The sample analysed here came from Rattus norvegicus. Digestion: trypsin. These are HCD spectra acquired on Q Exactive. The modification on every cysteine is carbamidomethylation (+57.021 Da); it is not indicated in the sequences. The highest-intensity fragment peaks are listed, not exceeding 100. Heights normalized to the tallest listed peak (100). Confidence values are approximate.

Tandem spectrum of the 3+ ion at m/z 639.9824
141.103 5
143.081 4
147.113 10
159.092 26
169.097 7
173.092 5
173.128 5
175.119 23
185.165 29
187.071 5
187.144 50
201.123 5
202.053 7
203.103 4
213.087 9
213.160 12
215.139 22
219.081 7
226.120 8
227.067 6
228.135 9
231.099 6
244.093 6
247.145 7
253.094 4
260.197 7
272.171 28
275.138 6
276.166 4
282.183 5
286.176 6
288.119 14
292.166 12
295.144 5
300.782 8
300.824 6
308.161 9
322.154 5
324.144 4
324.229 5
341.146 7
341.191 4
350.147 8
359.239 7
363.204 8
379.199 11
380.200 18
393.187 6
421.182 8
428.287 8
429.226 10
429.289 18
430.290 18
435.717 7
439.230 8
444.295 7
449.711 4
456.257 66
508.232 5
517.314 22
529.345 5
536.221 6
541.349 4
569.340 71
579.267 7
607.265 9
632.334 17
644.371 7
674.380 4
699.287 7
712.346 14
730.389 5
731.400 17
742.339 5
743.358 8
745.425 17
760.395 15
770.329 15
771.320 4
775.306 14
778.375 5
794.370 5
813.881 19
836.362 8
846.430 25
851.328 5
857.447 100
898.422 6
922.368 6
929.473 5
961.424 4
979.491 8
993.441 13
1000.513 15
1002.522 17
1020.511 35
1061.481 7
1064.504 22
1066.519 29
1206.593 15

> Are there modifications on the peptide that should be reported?
None to report.

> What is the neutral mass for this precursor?
The calculation (m/z − 1.00728) × 3 returns 1916.925 Da.

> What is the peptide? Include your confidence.
YKAPDHWYPQDLQTR
How sure: 0.99

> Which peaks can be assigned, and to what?
  159.092 W immonium
  175.119 y1
  275.138 b2-NH3
  276.166 y2
  292.166 b2
  308.161 y5-NH3 2+
  341.146 internal-PQD
  350.147 internal-PDH
  363.204 b3
  421.182 internal-APDH
  429.226 y7 2+
  449.711 b7 2+
  517.314 y4
  536.221 internal-PDHW
  632.334 y5
  699.287 internal-PDHWY
  712.346 b6
  743.358 y6-NH3
  760.395 y6
  778.375 y12 2+
  813.881 y13 2+
  857.447 y7
  898.422 b7
  1020.511 y8
  1061.481 b8
  1206.593 y9

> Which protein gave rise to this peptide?
glutathione transferase (Gstt3, A0A8I6GKZ0), residues 135 to 149 (not unique: other genes encoding it, 1).

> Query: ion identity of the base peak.
The ion at m/z 857.447 is y7, corresponding to the last 7 residues (PQDLQTR), charge 1+.

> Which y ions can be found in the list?
y1, y2, y4, y5, y6, y7, y8, y9, y12 and y13.

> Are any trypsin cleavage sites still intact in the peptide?
1, namely after K2.